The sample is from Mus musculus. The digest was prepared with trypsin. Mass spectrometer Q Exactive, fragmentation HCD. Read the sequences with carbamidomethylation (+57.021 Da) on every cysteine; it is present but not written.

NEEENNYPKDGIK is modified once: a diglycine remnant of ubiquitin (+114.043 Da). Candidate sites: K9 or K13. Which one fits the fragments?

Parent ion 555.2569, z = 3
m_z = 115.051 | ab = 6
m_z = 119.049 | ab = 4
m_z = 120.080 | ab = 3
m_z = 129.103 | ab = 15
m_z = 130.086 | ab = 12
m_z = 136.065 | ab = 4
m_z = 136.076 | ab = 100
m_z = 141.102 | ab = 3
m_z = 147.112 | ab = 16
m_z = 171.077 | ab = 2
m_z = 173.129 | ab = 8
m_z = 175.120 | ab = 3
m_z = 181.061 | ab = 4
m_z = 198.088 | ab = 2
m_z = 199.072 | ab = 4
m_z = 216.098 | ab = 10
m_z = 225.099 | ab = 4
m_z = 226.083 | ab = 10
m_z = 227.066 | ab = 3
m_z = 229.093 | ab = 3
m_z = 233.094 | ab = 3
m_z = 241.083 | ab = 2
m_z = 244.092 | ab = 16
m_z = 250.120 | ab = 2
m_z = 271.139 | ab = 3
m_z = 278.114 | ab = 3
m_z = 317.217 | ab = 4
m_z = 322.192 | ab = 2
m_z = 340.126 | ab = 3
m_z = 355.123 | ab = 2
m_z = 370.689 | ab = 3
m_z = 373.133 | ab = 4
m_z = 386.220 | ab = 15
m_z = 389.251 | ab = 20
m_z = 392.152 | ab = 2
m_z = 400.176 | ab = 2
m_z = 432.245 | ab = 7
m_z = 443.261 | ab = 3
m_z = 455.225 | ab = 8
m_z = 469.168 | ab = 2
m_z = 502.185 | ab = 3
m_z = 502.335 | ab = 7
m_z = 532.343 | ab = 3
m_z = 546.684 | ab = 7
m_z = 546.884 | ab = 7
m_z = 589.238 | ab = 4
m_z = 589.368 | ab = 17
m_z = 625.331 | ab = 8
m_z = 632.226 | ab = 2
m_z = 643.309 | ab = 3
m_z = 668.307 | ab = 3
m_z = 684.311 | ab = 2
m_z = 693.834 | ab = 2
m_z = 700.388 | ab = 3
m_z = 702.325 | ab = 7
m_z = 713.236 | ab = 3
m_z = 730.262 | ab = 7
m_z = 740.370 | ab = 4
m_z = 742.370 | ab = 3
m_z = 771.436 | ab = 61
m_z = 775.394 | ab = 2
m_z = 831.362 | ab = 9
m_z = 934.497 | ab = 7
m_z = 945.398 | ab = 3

Modified at K9: NEEENNYPK(+114.04)DGIK. Modification at K9 explains y1 at 147.112, y3 at 317.217 and y4 at 432.245; modification at K13 does not.

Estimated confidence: 0.99
Marked peaks: 147.112 y1 | 317.217 y3 | 432.245 y4 | 771.436 y6 | 386.220 y6++ | 934.497 y7 | 244.092 b2 | 373.133 b3 | 730.262 b6 | 129.103 y1-H2O | 130.086 y1-NH3 | 702.325 y11-NH3++ | 226.083 b2-H2O | 227.066 b2-NH3 | 355.123 b3-H2O | 713.236 b6-NH3 | 216.098 a2 | 229.093 int NN | 250.120 int NY-CO | 278.114 int NY | 392.152 int NNY | 455.225 int PK(+114.04)D | 625.331 int PK(+114.04)DGI | 136.076 Imm-Y